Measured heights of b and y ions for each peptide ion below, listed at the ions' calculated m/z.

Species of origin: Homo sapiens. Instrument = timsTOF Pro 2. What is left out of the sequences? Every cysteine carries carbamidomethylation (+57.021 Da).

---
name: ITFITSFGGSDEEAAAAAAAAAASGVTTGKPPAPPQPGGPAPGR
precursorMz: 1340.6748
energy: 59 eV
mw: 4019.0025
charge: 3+
MZ: [1605.792,1447.741,1318.699,1295.686,1212.143,1034.550,1030.543,999.032,924.483,841.952,810.440,740.905,712.394,663.371,648.346,576.339,515.775,362.207]
ab: [45,45,85,28,72,76,56,68,14,77,36,7,7,60,100,88,59,54]
ann: ["y37^2","y33^2","y31^2","y14","y28^2","y23^2","y11","y22^2","b9","y18^2","b7","y16^2","y15^2","b6","y14^2","b5","y11^2","b3"]

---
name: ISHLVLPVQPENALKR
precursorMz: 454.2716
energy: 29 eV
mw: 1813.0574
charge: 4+
MZ: [955.532,859.540,827.473,730.421,682.406,663.419,601.378,550.335,487.335,451.266,416.298,414.240,338.182,303.214]
ab: [19,38,77,100,38,49,48,50,45,52,56,42,61,57]
ann: ["y8","b8","y7","y6","y12^2","b6","y5","b5","y4","b4","y3","y7^2","b3","y2"]

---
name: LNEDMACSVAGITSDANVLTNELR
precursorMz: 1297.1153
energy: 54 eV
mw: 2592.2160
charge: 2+
MZ: [1635.699,1573.818,1564.662,1502.781,1449.635,1445.759,1362.603,1332.675,1261.555,1231.628,1148.471,1144.596,1091.450,1029.569,1020.412,958.532,921.344,844.489,834.312,745.420,674.281,632.336,603.244,531.289,472.204,417.246,357.177,288.203]
ab: [9,26,6,13,24,19,31,59,30,18,14,25,16,33,21,43,36,26,45,100,20,63,58,78,33,26,29,22]
ann: ["b16","y15","b15","y14","b14","y13","b13","y12","b12","y11","b11","y10","b10","y9","b9","y8","b8","y7","b7","y6","b6","y5","b5","y4","b4","y3","b3","y2"]

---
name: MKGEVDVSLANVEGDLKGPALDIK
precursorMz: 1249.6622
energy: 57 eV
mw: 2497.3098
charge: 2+
MZ: [1468.801,1069.625,959.487,954.598,846.403,759.371,713.419,660.302]
ab: [19,100,54,60,35,52,44,56]
ann: ["y14","y10","b9","y9","b8","b7","y7","b6"]

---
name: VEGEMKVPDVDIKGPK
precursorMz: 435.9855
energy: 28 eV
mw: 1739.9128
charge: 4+
MZ: [1195.704,968.541,871.488,756.461,674.318,657.393,542.366,484.774,429.282,329.200,301.187,244.166,215.145]
ab: [39,44,100,37,37,34,42,6,57,6,21,49,6]
ann: ["y11","y9","y8","y7","b6","y6","y5","y9^2","y4","y6^2","y3","y2","y4^2"]

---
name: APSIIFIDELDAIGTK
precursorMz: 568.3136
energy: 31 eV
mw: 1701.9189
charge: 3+
MZ: [1221.636,986.519,961.484,857.477,846.457,742.450,717.414,629.366,604.330,537.787,489.303,482.297,418.266,305.182,256.129,248.160,245.155]
ab: [3,22,18,40,17,17,18,100,74,20,15,15,22,41,19,34,3]
ann: ["y11","b9","y9","b8","y8","b7","y7","b6","y6","y10^2","y5","b5","y4","y3","b3","y2","y5^2"]

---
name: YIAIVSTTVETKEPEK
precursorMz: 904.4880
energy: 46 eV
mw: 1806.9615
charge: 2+
MZ: [1532.821,1347.700,1248.632,1161.600,1060.552,959.504,860.436,748.424,731.393,647.376,630.346,560.344,502.251,461.276,373.208,348.192,277.155]
ab: [8,35,49,65,83,41,31,55,33,74,63,87,75,62,59,100,52]
ann: ["b14","y12","y11","y10","y9","y8","y7","b7","y6","b6","y5","b5","y4","b4","y3","b3","b2"]

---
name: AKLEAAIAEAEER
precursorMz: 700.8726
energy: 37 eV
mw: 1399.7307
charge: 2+
MZ: [1201.606,1097.584,1088.522,968.541,959.479,897.504,888.442,817.405,768.461,704.321,697.424,633.284,584.340,513.303,504.241,442.266,433.204,313.223,304.162,200.139]
ab: [25,9,49,9,100,5,72,57,22,89,13,24,17,29,9,30,19,8,11,18]
ann: ["y11","b11","y10","b10","y9","b9","y8","y7","b8","y6","b7","y5","b6","b5","y4","b4","y3","b3","y2","b2"]

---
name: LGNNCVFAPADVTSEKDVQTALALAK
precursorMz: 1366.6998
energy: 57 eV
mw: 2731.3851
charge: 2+
MZ: [1446.668,1373.763,1258.589,1159.520,1044.493,876.403,805.366,687.440,658.298,586.392,559.229,515.355,399.199]
ab: [8,38,62,9,8,100,65,44,55,40,48,84,85]
ann: ["b14","y13","b12","b11","b10","b8","b7","y7","b6","y6","b5","y5","b4"]

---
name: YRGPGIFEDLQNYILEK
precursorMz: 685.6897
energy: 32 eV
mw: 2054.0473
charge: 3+
MZ: [1276.632,1264.642,1148.573,1135.599,1035.489,1020.572,946.499,920.462,907.488,890.457,791.420,791.412,779.430,777.373,695.841,665.387,644.352,574.790,531.267,518.248,510.790,502.324,396.214,389.239,276.155]
ab: [25,4,24,42,22,36,25,41,38,57,52,42,100,44,62,76,32,44,36,49,36,29,52,44,52]
ann: ["b11","y10","b10","y9","b9","y8","y16^2","b8","y7","b15^2","b7","y13^2","y6","b13^2","b12^2","y5","b6","b10^2","b5","b9^2","y8^2","y4","b7^2","y3","y2"]

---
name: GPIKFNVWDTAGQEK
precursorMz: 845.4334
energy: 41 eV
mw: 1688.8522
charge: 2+
MZ: [1422.701,1294.606,1229.631,1158.594,1147.538,1057.547,1033.495,942.520,934.427,756.440,748.347,657.372,633.320,543.329,532.273,461.235,396.261]
ab: [8,87,20,87,52,43,58,64,91,93,100,52,50,78,80,55,61]
ann: ["y12","y11","b11","b10","y10","b9","y9","b8","y8","b7","y7","b6","y6","b5","y5","y4","b4"]

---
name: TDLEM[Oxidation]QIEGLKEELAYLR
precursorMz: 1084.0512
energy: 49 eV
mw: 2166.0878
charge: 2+
MZ: [1403.672,1320.716,1274.630,1191.673,1146.535,1021.568,976.429,893.473,847.387,764.430,734.303,635.388,606.244,522.303,459.209,451.266]
ab: [66,44,67,51,62,66,50,44,51,49,56,62,79,77,100,65]
ann: ["b12","y11","b11","y10","b10","y8","b8","y7","b7","y6","b6","y5","b5","y4","b4","y3"]

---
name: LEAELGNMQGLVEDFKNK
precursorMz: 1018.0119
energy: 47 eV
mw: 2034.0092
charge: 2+
MZ: [1479.726,1308.662,1177.621,1049.563,992.541,986.461,879.457,858.403,780.389,727.362,651.346,556.298,536.319,443.214,389.251,261.156]
ab: [31,11,40,7,22,35,24,43,57,45,60,22,46,100,74,69]
ann: ["y13","y11","y10","y9","y8","b9","y7","b8","y6","b7","y5","b5","y4","b4","y3","y2"]